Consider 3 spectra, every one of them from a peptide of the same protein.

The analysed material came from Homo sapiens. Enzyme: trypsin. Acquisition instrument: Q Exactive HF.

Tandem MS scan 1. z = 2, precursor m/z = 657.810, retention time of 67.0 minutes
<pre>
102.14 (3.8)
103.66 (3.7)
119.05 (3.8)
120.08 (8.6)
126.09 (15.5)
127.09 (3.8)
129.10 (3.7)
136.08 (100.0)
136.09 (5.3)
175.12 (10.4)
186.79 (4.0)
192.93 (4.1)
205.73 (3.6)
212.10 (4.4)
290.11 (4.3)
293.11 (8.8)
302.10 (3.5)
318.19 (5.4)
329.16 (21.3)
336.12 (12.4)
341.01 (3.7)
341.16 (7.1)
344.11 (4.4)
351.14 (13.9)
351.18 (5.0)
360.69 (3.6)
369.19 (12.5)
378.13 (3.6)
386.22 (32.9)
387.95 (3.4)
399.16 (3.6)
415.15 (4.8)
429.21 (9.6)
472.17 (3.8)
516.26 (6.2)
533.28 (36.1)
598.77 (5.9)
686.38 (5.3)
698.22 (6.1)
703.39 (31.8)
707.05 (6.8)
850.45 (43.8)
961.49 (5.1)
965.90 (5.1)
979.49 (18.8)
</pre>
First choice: DGYEFK[Acetyl]FPNR
Certainty: 99%
Peak identities:
136.08 imm. Y
850.45 y6
533.28 y4
386.22 y3
703.39 y5
979.49 y7
126.09 imm. K(ac)-NH3
369.19 y3-NH3
336.12 b3
175.12 y1
293.11 internal YE
120.08 imm. F
516.26 y4-NH3
961.49 y7-H2O
212.10 internal PN

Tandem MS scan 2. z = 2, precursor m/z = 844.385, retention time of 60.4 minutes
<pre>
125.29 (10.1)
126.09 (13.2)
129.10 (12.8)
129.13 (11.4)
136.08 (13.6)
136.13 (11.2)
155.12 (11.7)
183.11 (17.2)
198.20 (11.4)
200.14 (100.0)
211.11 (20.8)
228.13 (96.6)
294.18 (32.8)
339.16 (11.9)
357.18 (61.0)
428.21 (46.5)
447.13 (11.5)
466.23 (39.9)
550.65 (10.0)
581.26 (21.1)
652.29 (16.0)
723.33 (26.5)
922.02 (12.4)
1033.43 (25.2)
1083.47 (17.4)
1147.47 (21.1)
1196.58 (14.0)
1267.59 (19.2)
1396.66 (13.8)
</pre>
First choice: NLEAINYM[Oxidation]AADGDFK
Certainty: 99%
Peak identities:
200.14 a2
228.13 b2
357.18 b3
428.21 b4
466.23 y4
294.18 y2
723.33 y7
1033.43 y9
581.26 y5
1147.47 y10
211.11 b2-NH3
1267.59 y12-CH4SO
1083.47 y10-CH4SO
652.29 y6
136.08 imm. Y
129.10 y1-H2O
339.16 b3-H2O

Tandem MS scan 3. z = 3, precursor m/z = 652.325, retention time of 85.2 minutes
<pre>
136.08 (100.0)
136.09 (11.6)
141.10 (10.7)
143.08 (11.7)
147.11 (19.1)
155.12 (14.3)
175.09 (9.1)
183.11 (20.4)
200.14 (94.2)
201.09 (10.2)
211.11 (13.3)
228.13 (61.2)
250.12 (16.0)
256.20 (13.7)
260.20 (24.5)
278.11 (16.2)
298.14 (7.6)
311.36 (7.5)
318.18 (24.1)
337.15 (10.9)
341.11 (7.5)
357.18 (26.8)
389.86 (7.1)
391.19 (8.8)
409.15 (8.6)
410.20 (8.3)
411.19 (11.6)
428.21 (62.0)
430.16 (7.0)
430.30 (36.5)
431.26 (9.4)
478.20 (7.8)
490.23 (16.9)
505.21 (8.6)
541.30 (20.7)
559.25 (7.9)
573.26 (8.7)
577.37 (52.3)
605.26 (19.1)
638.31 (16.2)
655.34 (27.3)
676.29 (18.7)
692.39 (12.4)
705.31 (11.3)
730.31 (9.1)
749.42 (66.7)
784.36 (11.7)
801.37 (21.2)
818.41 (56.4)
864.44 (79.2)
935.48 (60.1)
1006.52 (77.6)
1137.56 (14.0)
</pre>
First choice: NLEAINYMAADGDFK[Acetyl]IK
Certainty: 99%
Peak identities:
136.08 imm. Y
200.14 a2
864.44 y7
1006.52 y9
749.42 y6
428.21 b4
228.13 b2
935.48 y8
818.41 b7
577.37 y4
430.30 y3
655.34 b6
357.18 b3
260.20 y2
318.18 internal FK[Acetyl]
801.37 b7-NH3
541.30 b5
147.11 y1
490.23 internal GDFK[Acetyl]
638.31 b6-NH3
278.11 internal NY
250.12 internal NY-CO
1137.56 y10
211.11 b2-NH3
692.39 y5
143.08 internal AA
411.19 b4-NH3
201.09 internal EA
391.19 internal INY
409.15 internal NYM
410.20 b4-H2O

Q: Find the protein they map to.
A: Galectin-1 (LGALS1, P09382).

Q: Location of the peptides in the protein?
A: DGYEFKFPNR (103-112), NLEAINYMAADGDFK (114-128), NLEAINYMAADGDFKIK (114-130).

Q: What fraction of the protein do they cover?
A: Residues covered: 27; residues in the protein: 135; coverage: 20%.